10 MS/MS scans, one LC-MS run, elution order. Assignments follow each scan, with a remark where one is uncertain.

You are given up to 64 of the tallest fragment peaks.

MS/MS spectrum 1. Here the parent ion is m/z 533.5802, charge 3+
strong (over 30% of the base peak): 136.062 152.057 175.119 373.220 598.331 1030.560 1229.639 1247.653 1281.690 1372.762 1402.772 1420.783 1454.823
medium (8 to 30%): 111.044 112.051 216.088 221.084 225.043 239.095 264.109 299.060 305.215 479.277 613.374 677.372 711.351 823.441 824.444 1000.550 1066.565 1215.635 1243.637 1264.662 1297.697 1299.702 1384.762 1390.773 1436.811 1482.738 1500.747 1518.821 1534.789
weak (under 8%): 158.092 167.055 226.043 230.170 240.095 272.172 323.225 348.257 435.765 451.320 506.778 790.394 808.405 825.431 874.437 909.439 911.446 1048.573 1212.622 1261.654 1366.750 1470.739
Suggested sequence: [TMTpro]-SSVSS[Phospho]RGT[Phospho]PTR
Posterior probability: 35%
Other contenders: [TMTpro]-SSVS[Phospho]SRGT[Phospho]PTR 30%; [TMTpro]-SSVS[Phospho]S[Phospho]RGTPTR 15%
Localization is not certain.
Peak annotations (first sequence): y1 175.119 | y3 373.220 | b2 479.277 | y1-NH3 158.092 | cleaved tag 305.215

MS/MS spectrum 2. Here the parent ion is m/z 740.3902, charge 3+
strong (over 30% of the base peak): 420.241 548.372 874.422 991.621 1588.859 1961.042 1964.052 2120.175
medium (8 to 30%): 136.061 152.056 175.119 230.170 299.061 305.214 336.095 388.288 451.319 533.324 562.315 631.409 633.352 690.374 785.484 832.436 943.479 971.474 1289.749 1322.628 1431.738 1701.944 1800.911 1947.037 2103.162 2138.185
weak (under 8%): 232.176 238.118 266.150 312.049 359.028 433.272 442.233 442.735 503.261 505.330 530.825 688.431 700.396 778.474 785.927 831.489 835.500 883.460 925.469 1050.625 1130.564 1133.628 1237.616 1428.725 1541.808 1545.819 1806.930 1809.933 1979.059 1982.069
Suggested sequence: [TMTpro]-DIPSDTQS[Phospho]PVSTK[TMTpro]R
Posterior probability: 90%
Peak annotations: y1 175.119 | y6 991.621 | b1 420.241 | b2 533.324 | b5 832.436 | y4-NH3 778.474 | y7-H3PO4(2+) 530.825 | y9-H3PO4 1289.749 | y12-H3PO4 1588.859 | y13-H3PO4 1701.944 | b8-H3PO4 1130.564 | a2 505.330 | cleaved tag 305.214

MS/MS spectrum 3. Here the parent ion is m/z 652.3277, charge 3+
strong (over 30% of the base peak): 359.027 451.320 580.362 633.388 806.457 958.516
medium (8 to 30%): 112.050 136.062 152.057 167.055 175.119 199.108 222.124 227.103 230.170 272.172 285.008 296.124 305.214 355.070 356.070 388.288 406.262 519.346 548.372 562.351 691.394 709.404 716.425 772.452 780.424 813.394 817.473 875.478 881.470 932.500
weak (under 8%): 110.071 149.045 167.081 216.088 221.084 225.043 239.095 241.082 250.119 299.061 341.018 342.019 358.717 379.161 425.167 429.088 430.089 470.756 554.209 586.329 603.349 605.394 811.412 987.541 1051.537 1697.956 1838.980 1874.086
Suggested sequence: [TMTpro]-TLNM[Oxidation]TTS[Phospho]PEEK[TMTpro]
Posterior probability: 90%
Other contenders: [TMTpro]-TLNM[Oxidation]TT[Phospho]SPEEK[TMTpro] 5%
Localization is not certain.
Peak annotations (first sequence): y1 451.320 | y2 580.362 | y3 709.404 | y4 806.457 | b1 406.262 | b2 519.346 | b3 633.388 | b4 780.424 | b5 881.470 | y2-H2O 562.351 | y3-H2O 691.394 | y5-H3PO4 875.478 | b4-CH4SO 716.425 | b5-CH4SO 817.473 | b7-H3PO4 1051.537 | a3 605.394 | cleaved tag 305.214

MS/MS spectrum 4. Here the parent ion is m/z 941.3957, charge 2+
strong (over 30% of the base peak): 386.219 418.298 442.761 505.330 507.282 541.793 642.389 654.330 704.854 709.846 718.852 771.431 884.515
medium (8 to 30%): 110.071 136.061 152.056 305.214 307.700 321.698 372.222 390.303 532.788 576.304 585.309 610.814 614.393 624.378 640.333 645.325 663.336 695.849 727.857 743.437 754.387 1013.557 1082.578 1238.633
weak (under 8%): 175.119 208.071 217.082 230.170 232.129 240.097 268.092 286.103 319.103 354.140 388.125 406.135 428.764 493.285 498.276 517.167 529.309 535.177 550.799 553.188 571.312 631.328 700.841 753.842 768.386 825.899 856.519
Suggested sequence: [TMTpro]-ISHELES[Phospho]SSS[Phospho]EVN
Posterior probability: 45%
Other contenders: [TMTpro]-ISHELES[Phospho]SS[Phospho]SEVN 30%; [TMTpro]-ISHELESS[Phospho]SS[Phospho]EVN 10%; [TMTpro]-ISHELESS[Phospho]S[Phospho]SEVN 10%
Localization is not certain.
Peak annotations (first sequence): y2 232.129 | b1 418.298 | b2 505.330 | b3 642.389 | b4 771.431 | b5 884.515 | b6 1013.557 | b6(2+) 507.282 | b3-H2O 624.378 | b6-H2O(2+) 498.276 | b7-H3PO4 1082.578 | b7-H3PO4(2+) 541.793 | b8-H3PO4(2+) 585.309 | a1 390.303 | a3 614.393 | a4 743.437 | a5 856.519 | internal SHE 354.140 | imm. H 110.071 | cleaved tag 305.214

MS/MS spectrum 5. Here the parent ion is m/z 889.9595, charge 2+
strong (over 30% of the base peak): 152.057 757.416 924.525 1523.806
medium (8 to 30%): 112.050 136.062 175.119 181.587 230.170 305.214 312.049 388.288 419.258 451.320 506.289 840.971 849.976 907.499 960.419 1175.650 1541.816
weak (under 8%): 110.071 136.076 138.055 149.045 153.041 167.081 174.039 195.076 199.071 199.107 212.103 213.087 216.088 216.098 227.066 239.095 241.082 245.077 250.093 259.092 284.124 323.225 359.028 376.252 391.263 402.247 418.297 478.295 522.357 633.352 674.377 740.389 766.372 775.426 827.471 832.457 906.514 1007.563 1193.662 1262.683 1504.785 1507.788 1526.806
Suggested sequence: [TMTpro]-NSPAT[Phospho]PPNTLNLR
Posterior probability: 99%
Peak annotations: y1 175.119 | y3 402.247 | y7 827.471 | y8 924.525 | b1 419.258 | b2 506.289 | b4 674.377 | y8-H2O 906.514 | y8-NH3 907.499 | y9-H3PO4 1007.563 | y11-H3PO4 1175.650 | y12-H3PO4 1262.683 | b5-H3PO4 757.416 | a1 391.263 | a2 478.295 | precursor-H3PO4(2+) 840.971 | cleaved tag 305.214

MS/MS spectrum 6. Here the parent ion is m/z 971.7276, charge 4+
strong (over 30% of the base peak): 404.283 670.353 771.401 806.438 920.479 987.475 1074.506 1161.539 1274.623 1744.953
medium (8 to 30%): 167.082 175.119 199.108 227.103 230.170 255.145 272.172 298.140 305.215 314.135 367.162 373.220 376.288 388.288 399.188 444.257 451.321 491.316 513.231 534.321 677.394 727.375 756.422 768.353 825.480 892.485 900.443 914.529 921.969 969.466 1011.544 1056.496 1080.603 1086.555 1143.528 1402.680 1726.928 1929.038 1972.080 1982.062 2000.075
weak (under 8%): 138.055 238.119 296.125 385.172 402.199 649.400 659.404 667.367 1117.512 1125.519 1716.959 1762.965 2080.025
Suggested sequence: [TMTpro]-VSWENPS[Phospho]PEK[TMTpro]PSAPESAQLSSSETPEATPR
Posterior probability: 95%
Peak annotations: y1 175.119 | y2 272.172 | y3 373.220 | y4 444.257 | y6 670.353 | y7 771.401 | y8 900.443 | y9 987.475 | y10 1074.506 | y11 1161.539 | y12 1274.623 | y13 1402.680 | b1 404.283 | b2 491.316 | b3 677.394 | b4 806.438 | b5 920.479 | b10(2+) 921.969 | y2-NH3 255.145 | y9-H2O 969.466 | y10-H2O 1056.496 | y11-H2O 1143.528 | b7-H3PO4 1086.555 | b10-H3PO4 1744.953 | b12-H3PO4 1929.038 | b13-H3PO4 2000.075 | b13-H2O 2080.025 | a1 376.288 | a3 649.400 | a5 892.485 | internal TP 199.108 | internal PE 227.103 | internal PES-H2O 296.125 | internal APE 298.140 | internal PES 314.135 | internal SAPE 385.172 | internal TPEA 399.188 | internal PESAQ 513.231 | internal PEK[TMTpro] 659.404 | internal PEK[TMTpro]PSA 914.529 | cleaved tag 305.215

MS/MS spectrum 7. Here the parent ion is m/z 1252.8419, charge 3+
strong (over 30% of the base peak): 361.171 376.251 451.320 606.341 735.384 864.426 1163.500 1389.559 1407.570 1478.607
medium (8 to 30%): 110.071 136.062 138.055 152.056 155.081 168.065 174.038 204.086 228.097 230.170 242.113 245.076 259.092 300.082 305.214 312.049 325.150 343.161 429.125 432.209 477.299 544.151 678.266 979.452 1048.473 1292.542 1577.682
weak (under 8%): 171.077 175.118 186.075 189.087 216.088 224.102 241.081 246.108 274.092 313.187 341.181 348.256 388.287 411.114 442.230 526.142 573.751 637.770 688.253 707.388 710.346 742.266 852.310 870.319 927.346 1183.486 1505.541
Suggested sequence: [TMTpro]-ATEEEDS[Phospho]DEDAVLAPS[Phospho]GVTGAGTGDEGDGQAPGST
Posterior probability: 40%
Other contenders: [TMTpro]-ATEEEDS[Phospho]DEDAVLAPSGVTGAGT[Phospho]GDEGDGQAPGST 25%; [TMTpro]-ATEEEDS[Phospho]DEDAVLAPSGVT[Phospho]GAGTGDEGDGQAPGST 20%
Localization is not certain.
Peak annotations (first sequence): y4 361.171 | y5 432.209 | b1 376.251 | b2 477.299 | b3 606.341 | b4 735.384 | b5 864.426 | b6 979.452 | b10 1505.541 | y2-H2O 189.087 | y3-H2O 246.108 | y4-H2O 343.161 | b7-H3PO4 1048.473 | b8-H3PO4 1163.500 | b9-H3PO4 1292.542 | b10-H3PO4 1407.570 | b11-H3PO4 1478.607 | b12-H3PO4 1577.682 | a1 348.256 | a4 707.388 | internal PG 155.081 | internal PGS-H2O 224.102 | internal EE-H2O 241.081 | internal PGS 242.113 | internal ED 245.076 | internal EE 259.092 | cleaved tag 305.214

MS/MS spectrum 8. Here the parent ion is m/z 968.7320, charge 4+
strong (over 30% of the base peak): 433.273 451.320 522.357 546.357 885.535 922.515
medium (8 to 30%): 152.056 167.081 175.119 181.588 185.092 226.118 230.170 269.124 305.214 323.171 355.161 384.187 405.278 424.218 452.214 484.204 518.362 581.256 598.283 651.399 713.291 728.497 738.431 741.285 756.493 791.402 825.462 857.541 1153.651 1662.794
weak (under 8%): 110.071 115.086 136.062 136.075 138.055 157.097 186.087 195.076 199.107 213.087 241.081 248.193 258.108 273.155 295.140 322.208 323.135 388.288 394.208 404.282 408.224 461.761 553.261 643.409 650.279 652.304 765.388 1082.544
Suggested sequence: [TMTpro]-QLPLEPGNPTGQIS[Phospho]PQPAPPQEEC[Carbamidomethyl]PSSEAK[TMTpro]
Posterior probability: 80%
Other contenders: [TMTpro]-QLPLEPGNPT[Phospho]GQISPQPAPPQEEC[Carbamidomethyl]PSSEAK[TMTpro] 10%
Localization is not certain.
Peak annotations (first sequence): y1 451.320 | y2 522.357 | y3 651.399 | y4 738.431 | y5 825.462 | y6 922.515 | y6(2+) 461.761 | y7 1082.544 | y12 1662.794 | b1 433.273 | b2 546.357 | b3 643.409 | b4 756.493 | b5 885.535 | b8 1153.651 | a1 405.278 | a2 518.362 | a4 728.497 | a5 857.541 | internal PS-CO 157.097 | internal PS-H2O 167.081 | internal PS 185.092 | internal GQ 186.087 | internal PT 199.107 | internal PQ 226.118 | internal QE 258.108 | internal PGN 269.124 | internal PQP 323.171 | internal PQE 355.161 | internal PTGQ 384.187 | internal PQPA 394.208 | internal PPQE 452.214 | internal PQEE 484.204 | internal PPQEE 581.256 | internal PPQEEC[Carbamidomethyl] 741.285 | cleaved tag 305.214

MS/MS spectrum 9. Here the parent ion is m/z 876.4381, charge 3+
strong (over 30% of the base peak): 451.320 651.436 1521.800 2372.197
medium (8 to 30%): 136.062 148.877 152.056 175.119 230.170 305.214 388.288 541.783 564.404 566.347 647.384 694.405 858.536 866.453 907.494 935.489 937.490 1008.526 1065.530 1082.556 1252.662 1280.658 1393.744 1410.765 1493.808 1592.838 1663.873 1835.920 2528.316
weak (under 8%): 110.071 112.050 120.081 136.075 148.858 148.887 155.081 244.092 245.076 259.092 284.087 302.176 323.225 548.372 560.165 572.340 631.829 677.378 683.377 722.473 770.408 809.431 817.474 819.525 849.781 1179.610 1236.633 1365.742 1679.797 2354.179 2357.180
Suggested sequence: [TMTpro]-FS[Phospho]REEFPTLQAAGDQDK[TMTpro]
Posterior probability: 99%
Peak annotations: y1 451.320 | y2 566.347 | y3 694.405 | y4 809.431 | y5 866.453 | y6 937.490 | y7 1008.526 | y3-NH3 677.378 | b5-H3PO4 935.489 | b6-H3PO4 1082.556 | b6-H3PO4(2+) 541.783 | b7-H3PO4 1179.610 | b8-H3PO4 1280.658 | b9-H3PO4 1393.744 | b10-H3PO4 1521.800 | b11-H3PO4 1592.838 | b12-H3PO4 1663.873 | b14-H3PO4 1835.920 | internal DQ 244.092 | internal EE 259.092 | imm. F 120.081 | cleaved tag 305.214

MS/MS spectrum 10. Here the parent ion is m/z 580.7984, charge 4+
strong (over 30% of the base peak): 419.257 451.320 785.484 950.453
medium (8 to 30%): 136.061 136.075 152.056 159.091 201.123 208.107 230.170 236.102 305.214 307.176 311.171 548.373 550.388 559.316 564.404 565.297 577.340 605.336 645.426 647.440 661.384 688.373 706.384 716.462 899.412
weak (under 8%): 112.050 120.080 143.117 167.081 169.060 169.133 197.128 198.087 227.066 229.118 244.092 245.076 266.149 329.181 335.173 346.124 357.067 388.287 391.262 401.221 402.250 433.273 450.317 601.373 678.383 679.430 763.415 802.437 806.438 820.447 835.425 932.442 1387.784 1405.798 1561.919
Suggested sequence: [TMTpro]-NWTEDIEGGISS[Phospho]PVK[TMTpro]
Posterior probability: 95%
Other contenders: [TMTpro]-NWTEDIEGGIS[Phospho]SPVK[TMTpro] 5%
Localization is not certain.
Peak annotations (first sequence): y1 451.320 | y2 550.388 | y3 647.440 | b1 419.257 | b2 605.336 | b3 706.384 | b4 835.425 | b5 950.453 | y4-H3PO4 716.462 | y5-H3PO4(2+) 402.250 | y11-H3PO4 1387.784 | b3-H2O 688.373 | b5-H2O 932.442 | a1 391.262 | a2 577.340 | a3 678.383 | internal PV-CO 169.133 | internal PV 197.128 | internal IS 201.123 | internal ED-H2O 227.066 | internal DI 229.118 | internal EGG 244.092 | internal ED 245.076 | internal TED 346.124 | imm. W 159.091 | cleaved tag 305.214

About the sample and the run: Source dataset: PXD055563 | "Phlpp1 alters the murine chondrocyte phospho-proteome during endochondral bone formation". The sample derives from Mus musculus. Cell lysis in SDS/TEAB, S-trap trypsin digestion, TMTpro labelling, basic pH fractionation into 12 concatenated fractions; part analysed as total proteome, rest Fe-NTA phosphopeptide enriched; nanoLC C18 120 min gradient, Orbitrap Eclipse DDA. Conditions of this sample: material: chondrocytes; extract: phosphopeptide enriched (Fe-NTA); fraction: 06. Enzymatic digestion was performed using trypsin.